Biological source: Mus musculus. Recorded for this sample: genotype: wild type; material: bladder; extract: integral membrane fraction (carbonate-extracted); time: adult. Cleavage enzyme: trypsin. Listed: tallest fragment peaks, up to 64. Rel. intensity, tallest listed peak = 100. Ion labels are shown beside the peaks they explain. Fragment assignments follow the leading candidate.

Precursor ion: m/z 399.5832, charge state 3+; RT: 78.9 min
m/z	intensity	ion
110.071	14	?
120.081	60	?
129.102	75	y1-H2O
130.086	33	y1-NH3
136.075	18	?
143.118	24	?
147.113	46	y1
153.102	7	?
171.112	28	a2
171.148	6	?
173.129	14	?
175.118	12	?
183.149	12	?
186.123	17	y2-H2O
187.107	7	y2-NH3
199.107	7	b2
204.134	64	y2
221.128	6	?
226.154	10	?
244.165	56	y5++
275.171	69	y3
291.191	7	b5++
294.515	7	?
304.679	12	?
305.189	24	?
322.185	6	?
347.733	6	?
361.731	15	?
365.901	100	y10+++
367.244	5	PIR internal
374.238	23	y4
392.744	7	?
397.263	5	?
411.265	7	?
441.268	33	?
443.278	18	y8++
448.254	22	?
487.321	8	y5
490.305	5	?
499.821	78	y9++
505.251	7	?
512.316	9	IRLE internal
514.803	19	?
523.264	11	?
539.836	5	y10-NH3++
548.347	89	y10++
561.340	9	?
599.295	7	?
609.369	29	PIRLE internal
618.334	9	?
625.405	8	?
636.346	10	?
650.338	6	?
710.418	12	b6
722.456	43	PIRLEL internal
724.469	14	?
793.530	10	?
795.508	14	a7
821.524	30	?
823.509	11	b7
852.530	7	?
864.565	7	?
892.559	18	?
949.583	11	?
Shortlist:
* TPIRLELVAGK: high
Molecular formula: C54H97N15O15; Calculated monoisotopic mass: 1195.7289 Da; Precursor mass error: -0.9 ppm; Intensity explained: 63%; Backbone bonds with an ion: 9 of 10; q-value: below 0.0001; Source protein: CDGSH iron-sulfur domain-containing protein 3, mitochondrial (Cisd3, B1AR13); Protein's organism: Mus musculus; Residues whose order the peaks leave open: R4-L5